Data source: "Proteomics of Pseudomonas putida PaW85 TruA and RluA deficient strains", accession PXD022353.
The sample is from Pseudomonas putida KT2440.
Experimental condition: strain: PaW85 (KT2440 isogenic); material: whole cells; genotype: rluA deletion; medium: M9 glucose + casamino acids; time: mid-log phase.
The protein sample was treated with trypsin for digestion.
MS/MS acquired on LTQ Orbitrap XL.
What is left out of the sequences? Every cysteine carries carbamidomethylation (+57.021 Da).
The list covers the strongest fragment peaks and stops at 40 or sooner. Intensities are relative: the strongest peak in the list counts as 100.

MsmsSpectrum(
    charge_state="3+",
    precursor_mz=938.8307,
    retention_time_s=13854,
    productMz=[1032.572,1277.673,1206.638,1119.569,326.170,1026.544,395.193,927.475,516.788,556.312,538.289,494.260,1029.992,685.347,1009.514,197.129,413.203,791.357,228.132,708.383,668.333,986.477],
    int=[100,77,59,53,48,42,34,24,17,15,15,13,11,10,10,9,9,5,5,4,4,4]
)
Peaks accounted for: {"1032.572": "y9", "1277.673": "y12", "1206.638": "y11", "326.170": "internal EVP", "1026.544": "b9", "927.475": "b8", "516.788": "y9^2+", "556.312": "b5", "538.289": "y4", "685.347": "b6", "1009.514": "b9-NH3", "197.129": "internal VP", "413.203": "internal PVES", "228.132": "internal NL", "708.383": "y6", "668.333": "b6-NH3"}
Interpretation: SLQNLELEVPVESVASSPLNGLYEVK
Est. probability: 90%
Modified residues: none; Formula: C125H204N30O43; Error: +0.1 ppm; Intensity explained: 79%; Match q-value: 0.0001; Protein: Thiol:disulfide interchange protein (dsbC, Q88MU9); Location: 50-75; Neutral mass: 2813.470 Da; Residues the ladder does not order: S1-L5, L7-E8, P10-V14, P18-N20, G21-L22, Y23-K26